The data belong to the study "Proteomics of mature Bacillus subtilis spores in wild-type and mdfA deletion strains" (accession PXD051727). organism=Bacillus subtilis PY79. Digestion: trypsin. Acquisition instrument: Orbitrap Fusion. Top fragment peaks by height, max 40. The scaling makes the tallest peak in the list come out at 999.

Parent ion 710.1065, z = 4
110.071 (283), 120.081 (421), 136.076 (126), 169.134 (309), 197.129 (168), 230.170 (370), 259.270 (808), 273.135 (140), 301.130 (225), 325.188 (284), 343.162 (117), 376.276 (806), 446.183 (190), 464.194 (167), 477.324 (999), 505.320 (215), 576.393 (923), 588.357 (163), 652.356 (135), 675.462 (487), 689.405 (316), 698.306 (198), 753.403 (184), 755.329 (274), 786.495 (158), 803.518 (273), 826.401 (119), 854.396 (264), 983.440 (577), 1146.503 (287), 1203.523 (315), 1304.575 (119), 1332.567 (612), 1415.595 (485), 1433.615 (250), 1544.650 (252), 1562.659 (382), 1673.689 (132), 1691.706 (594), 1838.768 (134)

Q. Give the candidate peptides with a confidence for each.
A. HYYPHGVEYGETEEFPVQVVTK(tmt), probability 0.99

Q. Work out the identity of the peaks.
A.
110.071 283 imm(H)
120.081 421 imm(F)
136.076 126 imm(Y)
169.134 309 internal PV-CO
197.129 168 internal PV
230.170 370 tag ion
259.270 808 ?
273.135 140 a(2)
301.130 225 b(2)
325.188 284 internal PVQ
343.162 117 ?
376.276 806 y(1)
446.183 190 b(3)-H2O
464.194 167 b(3)
477.324 999 y(2)
505.320 215 ?
576.393 923 y(3)
588.357 163 ?
652.356 135 ?
675.462 487 y(4)
689.405 316 ?
698.306 198 b(5)
753.403 184 ?
755.329 274 b(6)
786.495 158 y(5)-NH3
803.518 273 y(5)
826.401 119 a(7)
854.396 264 b(7)
983.440 577 b(8)
1146.503 287 b(9)
1203.523 315 b(10)
1304.575 119 a(11)
1332.567 612 b(11)
1415.595 485 b(12)-H2O
1433.615 250 b(12)
1544.650 252 b(13)-H2O
1562.659 382 b(13)
1673.689 132 b(14)-H2O
1691.706 594 b(14)
1838.768 134 b(15)

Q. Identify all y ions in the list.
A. y1, y2, y3, y4 and y5.

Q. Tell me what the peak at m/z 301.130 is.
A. The signal at m/z 301.130 is annotated b(2): the first 2 residues (HY), charge 1+.